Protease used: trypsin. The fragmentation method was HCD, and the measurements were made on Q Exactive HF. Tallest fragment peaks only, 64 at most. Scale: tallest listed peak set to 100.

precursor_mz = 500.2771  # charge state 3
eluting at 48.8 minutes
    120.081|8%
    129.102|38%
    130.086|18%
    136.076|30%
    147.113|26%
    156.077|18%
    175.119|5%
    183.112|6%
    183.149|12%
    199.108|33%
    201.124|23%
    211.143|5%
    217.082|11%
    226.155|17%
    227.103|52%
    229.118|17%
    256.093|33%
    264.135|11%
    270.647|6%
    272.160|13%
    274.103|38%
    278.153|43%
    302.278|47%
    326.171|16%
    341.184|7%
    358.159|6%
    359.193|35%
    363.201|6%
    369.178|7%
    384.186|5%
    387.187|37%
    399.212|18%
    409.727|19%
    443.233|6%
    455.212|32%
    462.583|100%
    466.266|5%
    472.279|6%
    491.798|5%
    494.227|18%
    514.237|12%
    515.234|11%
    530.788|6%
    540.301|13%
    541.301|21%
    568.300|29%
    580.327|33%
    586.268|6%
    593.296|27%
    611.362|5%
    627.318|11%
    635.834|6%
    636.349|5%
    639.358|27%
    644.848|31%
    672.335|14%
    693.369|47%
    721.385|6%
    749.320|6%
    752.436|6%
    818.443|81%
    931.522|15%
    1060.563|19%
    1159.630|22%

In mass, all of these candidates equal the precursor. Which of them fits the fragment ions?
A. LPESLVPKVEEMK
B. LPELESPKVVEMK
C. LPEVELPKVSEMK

LPEVELPKVSEMK, listed as C. Matched fragment ions of the b and y series: 8 for A, 7 for B and 17 for C.

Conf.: 99%
Peak annotations: {"129.102": "y1-H2O", "130.086": "y1-NH3", "147.113": "y1", "183.149": "a2", "211.143": "b2", "278.153": "y2", "326.171": "int. PEV", "358.159": "int. EVE", "409.727": "y7^2+", "455.212": "int. PEVE", "462.583": "y12^3+", "466.266": "y8^2+", "494.227": "y4", "530.788": "y9^2+", "540.301": "a5", "541.301": "int. PKVSE", "568.300": "b5", "580.327": "y10^2+", "593.296": "y5", "635.834": "y11-H2O^2+", "644.848": "y11^2+", "672.335": "int. PKVSEM", "693.369": "y12^2+", "721.385": "y6", "818.443": "y7", "931.522": "y8", "1060.563": "y9", "1159.630": "y10"}